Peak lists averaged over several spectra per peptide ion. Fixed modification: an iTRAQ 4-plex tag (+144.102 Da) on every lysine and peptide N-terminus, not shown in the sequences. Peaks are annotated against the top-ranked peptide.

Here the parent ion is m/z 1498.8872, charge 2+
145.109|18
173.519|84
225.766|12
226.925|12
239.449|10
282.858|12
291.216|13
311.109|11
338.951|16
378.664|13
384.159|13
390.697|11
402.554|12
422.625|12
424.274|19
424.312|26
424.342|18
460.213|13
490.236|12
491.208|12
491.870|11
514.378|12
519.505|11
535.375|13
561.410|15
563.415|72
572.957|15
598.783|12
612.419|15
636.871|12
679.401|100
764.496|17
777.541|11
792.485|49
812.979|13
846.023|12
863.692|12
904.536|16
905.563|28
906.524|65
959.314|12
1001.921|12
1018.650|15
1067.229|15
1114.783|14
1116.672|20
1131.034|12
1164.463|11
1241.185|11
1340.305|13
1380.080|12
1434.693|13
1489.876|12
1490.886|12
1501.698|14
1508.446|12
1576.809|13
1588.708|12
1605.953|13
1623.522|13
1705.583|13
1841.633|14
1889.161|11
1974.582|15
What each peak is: 145.11 is cleaved tag; 291.22 is y1; 490.24 is int. FIND; 563.42 is y2; 679.40 is b3; 764.50 is a4; 792.49 is b4; 905.56 is y5; 906.52 is b5; 1018.65 is y6; 1116.67 is b7; 1489.88 is precursor-H2O²⁺; 1490.89 is b10
First choice: FKDINPLFINDFILILNDKK, 90%
Modified residues: only the fixed ones
Formula: C132[13C]12H230N30[15N]4O34
Monoisotopic mass: 2995.7598 Da
Cleavages seen: 9 of 19
Order not shown by the fragments: F1-D3, P6-L7, F8-N10, D11-L14, L16-D18

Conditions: Sample species: Plasmodium falciparum. How were the ions fragmented? By HCD.